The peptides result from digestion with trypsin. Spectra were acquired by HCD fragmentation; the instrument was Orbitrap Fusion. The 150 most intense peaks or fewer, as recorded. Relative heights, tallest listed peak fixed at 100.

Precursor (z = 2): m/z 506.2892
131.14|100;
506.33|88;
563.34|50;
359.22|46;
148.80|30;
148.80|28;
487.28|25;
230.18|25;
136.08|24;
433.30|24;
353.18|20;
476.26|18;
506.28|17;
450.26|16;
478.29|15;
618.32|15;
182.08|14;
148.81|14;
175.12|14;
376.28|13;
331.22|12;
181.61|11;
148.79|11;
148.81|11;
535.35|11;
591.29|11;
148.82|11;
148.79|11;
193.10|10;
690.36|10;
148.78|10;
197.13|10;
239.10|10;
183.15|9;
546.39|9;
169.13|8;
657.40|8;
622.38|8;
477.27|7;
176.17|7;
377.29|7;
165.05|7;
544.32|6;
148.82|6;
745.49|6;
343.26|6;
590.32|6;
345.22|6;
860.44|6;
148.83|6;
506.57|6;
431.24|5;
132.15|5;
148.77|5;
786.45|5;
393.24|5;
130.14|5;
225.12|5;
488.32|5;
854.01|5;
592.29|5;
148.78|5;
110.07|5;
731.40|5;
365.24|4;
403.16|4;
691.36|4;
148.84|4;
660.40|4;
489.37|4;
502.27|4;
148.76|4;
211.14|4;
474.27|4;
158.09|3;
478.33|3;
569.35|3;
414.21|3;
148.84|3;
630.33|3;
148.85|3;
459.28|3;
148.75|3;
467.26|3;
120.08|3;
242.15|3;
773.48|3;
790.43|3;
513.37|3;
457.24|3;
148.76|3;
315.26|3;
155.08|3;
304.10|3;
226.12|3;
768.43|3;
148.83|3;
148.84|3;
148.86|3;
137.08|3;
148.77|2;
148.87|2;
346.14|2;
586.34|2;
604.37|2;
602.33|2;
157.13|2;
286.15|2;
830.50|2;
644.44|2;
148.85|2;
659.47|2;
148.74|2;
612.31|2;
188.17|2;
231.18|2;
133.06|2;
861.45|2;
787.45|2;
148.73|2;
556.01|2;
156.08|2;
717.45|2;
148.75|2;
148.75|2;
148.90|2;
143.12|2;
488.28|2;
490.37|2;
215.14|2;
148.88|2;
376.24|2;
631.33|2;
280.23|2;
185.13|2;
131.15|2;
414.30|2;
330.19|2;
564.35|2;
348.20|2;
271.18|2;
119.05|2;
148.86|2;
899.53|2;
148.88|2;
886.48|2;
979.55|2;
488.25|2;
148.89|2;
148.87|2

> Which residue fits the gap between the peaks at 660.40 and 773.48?
A gap of 113.08 fits leucine or isoleucine (L/I), residue mass 113.08.

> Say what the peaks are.
reporter ion 130.14 | reporter ion 131.14 | reporter ion 131.15 | reporter ion 13C 132.15 | immonium Y 136.08 | immonium Y 13C 137.08 | y1+ 182.08 | y2+ 239.10 | a1+ 365.24 | b1+ 393.24 | y4-H2O+ 431.24 | b2+ 450.26 | a3+ 535.35 | b3+ 563.34 | b3+ 13C 564.35 | b4+ 660.40 | a5+ 745.49 | b5+ 773.48 | b6+ 830.50

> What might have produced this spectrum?
(tmt)-YGLPIGY (99%)

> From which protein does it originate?
Altronate dehydratase (uxaA, P42604), residues 58 to 64.